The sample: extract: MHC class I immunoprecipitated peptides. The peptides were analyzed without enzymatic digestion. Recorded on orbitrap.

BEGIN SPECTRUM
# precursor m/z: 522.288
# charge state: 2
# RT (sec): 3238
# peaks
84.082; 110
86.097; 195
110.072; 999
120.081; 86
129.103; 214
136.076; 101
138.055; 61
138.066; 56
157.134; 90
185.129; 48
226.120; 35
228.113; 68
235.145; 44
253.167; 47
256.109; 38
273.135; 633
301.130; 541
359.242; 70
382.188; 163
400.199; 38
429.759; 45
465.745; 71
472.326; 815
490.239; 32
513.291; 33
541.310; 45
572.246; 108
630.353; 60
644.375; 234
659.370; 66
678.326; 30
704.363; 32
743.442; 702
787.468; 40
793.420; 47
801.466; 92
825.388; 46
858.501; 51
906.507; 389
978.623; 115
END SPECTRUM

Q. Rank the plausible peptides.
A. HYVGDLRAI (confident)

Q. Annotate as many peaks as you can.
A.
110.072: Imm-H
472.326: y4
743.442: y7
273.135: a2
301.130: b2
906.507: y8
644.375: y6
86.097: Imm-L/I
382.188: b3-H2O
572.246: b5
136.076: Imm-Y
359.242: y3
185.129: y2-H2O
400.199: b3